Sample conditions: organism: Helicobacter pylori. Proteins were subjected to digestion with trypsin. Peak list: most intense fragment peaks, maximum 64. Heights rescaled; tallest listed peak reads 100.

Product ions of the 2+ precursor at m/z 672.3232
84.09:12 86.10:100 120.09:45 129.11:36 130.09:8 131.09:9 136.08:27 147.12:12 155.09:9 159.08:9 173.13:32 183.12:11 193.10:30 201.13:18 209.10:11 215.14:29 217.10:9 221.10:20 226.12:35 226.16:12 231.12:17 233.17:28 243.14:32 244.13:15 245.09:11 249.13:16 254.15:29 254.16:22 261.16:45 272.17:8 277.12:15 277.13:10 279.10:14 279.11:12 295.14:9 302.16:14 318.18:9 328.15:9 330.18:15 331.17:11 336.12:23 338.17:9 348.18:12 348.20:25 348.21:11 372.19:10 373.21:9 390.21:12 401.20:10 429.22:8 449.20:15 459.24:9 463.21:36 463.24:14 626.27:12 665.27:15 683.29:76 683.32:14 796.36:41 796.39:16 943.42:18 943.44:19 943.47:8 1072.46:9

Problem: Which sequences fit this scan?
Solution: ASLEFLGYDSNK (confident)

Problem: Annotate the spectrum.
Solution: 261.16 y2, 348.18 y3, 463.21 y4, 626.27 y5, 683.29 y6, 796.39 y7, 943.44 y8, 1072.46 y9, 159.08 b2, 272.17 b3, 401.20 b4, 243.14 y2-H2O, 244.13 y2-NH3, 330.18 y3-H2O, 331.17 y3-NH3, 665.27 y6-H2O, 463.24 y8-H2O++, 254.15 b3-H2O, 373.21 a4, 318.18 internal FLG, 449.20 internal LGYD

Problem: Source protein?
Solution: Arginine--tRNA ligase (argS, P56128, Helicobacter pylori), residues 338 to 349.

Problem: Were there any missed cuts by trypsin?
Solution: There are none.